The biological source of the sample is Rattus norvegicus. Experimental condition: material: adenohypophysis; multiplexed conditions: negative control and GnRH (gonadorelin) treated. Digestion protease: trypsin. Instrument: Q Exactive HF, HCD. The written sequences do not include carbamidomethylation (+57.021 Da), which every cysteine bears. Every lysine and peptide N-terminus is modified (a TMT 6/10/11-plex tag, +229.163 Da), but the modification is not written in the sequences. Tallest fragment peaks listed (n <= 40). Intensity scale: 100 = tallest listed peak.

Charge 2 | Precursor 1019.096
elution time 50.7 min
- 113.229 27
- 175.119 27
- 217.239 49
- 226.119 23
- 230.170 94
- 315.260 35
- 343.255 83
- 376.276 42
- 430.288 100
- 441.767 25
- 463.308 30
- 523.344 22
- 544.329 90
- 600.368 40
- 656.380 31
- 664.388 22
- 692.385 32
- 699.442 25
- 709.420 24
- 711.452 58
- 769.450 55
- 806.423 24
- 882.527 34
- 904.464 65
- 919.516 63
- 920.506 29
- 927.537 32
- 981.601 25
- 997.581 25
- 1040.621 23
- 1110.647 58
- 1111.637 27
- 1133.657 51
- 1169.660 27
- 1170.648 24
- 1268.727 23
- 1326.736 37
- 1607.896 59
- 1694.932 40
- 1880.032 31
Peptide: LSPEIVELSEPLQVVR, 0.99
PTMs: only the fixed ones
Molecular formula: C89[13C]4H158N21[15N]O28
Calculated monoisotopic mass: 2036.1720 Da
Share of listed intensity explained: 46%
Backbone bonds with an ion: 9 of 15
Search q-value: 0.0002
From protein: Transmembrane prolyl 4-hydroxylase (P4htm, A6I372)
Observed mass: 2036.177 Da
Fragment annotation:
- 113.229 27 ?
- 175.119 27 y1
- 217.239 49 ?
- 226.119 23 ?
- 230.170 94 whole tag
- 315.260 35 a1
- 343.255 83 b1
- 376.276 42 ?
- 430.288 100 b2
- 441.767 25 ?
- 463.308 30 ?
- 523.344 22 ?
- 544.329 90 ?
- 600.368 40 ?
- 656.380 31 b4
- 664.388 22 ?
- 692.385 32 ?
- 699.442 25 ?
- 709.420 24 ?
- 711.452 58 y6
- 769.450 55 ?
- 806.423 24 ?
- 882.527 34 ?
- 904.464 65 ?
- 919.516 63 ?
- 920.506 29 ?
- 927.537 32 y8
- 981.601 25 ?
- 997.581 25 b7
- 1040.621 23 y9
- 1110.647 58 b8
- 1111.637 27 ?
- 1133.657 51 ?
- 1169.660 27 y10
- 1170.648 24 ?
- 1268.727 23 y11
- 1326.736 37 b10
- 1607.896 59 y14
- 1694.932 40 y15
- 1880.032 31 ?